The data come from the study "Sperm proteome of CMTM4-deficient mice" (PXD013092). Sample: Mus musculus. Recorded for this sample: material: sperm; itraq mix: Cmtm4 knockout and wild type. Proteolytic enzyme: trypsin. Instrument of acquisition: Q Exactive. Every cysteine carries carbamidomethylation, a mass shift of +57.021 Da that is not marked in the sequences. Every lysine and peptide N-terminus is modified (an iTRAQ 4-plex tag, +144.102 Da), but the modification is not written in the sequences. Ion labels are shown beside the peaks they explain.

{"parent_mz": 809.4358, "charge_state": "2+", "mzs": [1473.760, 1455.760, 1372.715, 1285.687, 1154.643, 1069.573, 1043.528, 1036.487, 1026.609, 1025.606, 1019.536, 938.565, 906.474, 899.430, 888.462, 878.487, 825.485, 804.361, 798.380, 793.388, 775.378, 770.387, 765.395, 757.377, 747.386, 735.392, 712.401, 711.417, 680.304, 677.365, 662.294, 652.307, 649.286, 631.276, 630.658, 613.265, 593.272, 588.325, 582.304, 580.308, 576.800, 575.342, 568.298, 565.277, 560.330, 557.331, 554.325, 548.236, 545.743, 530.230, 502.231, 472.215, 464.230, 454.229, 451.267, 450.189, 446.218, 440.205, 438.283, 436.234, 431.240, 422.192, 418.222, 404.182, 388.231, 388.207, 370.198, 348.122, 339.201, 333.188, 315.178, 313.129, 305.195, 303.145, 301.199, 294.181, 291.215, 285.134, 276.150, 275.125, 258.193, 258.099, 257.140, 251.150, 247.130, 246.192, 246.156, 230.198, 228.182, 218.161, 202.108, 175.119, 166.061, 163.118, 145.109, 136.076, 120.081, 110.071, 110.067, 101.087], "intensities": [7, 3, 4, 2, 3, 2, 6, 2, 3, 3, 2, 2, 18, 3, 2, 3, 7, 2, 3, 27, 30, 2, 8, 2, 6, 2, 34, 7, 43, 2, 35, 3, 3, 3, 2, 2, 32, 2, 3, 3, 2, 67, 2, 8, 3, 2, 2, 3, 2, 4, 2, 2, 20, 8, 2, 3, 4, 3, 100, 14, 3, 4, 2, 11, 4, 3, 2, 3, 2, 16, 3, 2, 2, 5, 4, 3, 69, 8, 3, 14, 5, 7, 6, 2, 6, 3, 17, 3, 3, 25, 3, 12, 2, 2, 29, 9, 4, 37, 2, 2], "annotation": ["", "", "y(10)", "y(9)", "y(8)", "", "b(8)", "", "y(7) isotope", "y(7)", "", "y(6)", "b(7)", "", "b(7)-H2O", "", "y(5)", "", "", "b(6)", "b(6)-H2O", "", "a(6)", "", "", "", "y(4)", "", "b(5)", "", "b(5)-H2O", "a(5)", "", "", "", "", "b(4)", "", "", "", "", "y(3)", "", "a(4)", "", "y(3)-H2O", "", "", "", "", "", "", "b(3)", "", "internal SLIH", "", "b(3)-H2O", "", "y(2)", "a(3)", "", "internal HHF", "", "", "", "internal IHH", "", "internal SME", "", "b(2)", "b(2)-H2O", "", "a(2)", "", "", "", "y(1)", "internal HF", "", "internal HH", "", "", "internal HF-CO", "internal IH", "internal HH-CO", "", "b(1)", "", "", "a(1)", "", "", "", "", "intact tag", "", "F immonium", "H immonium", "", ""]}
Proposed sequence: TSMESLIHHFK (prob. 99%)
Elemental formula: C67[13C]6H116N18[15N]2O19S | Calculated mass: 1616.8588 Da | Precursor error: -1.1 ppm | Matched intensity: 79% | From protein: NADH dehydrogenase [ubiquinone] iron-sulfur protein 2, mitochondrial (Ndufs2, Q91WD5) | Species: Mus musculus | Neutral mass: 1616.857 Da